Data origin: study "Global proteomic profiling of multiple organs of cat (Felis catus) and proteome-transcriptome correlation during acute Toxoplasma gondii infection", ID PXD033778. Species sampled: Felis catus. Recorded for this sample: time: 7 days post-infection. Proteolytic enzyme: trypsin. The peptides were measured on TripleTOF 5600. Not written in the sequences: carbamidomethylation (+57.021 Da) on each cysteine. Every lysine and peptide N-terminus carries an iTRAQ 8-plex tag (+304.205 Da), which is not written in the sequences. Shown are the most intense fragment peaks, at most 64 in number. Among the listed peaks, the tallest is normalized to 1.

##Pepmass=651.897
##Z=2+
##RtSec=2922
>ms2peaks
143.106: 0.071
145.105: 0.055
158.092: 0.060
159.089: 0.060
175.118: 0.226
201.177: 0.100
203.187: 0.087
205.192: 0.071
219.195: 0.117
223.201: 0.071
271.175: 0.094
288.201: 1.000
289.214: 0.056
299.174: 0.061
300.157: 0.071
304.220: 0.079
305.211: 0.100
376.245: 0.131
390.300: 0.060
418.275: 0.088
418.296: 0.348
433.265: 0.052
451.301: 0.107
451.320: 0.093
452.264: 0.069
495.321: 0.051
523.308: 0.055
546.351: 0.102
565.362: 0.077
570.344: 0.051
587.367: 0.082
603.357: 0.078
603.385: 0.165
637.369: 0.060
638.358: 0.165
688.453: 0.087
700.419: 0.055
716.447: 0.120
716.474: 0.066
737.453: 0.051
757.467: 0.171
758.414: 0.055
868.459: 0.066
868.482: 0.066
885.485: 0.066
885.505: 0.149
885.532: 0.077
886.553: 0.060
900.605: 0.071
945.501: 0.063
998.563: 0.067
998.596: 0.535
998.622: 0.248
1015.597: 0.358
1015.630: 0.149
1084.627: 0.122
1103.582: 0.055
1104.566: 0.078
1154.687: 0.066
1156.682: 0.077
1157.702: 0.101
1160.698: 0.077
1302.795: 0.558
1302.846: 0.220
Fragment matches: 175.118 [y1 +R]; 288.201 [y2 +L]; 757.467 [y7]; 885.505 [y8 +Q]; 418.296 [b1 +L]; 546.351 [b2 +Q]; 603.385 [b3 +G]; 716.474 [b4 +I]; 1015.597 [b7 +LAD]; 158.092 [y1-NH3]; 271.175 [y2-NH3]; 868.482 [y8-NH3]; 998.596 [b7-NH3]; 390.300 [a1]; 1302.795 [precursor]; 300.157 [int(LAD)]; 305.211 [tag ion]
Peptide matches:
  LQGILADLR - highly likely, 90%
Mods: only the fixed ones; Molecular formula: C51[13C]7H103N16[15N]O16; Intensity explained: 51%; Bond coverage: 6 of 8; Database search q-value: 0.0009; Source protein: Striatin 4 (STRN4, A0ABI8AGN9); Residues: 495-503; Residues whose order the peaks leave open: L5-D7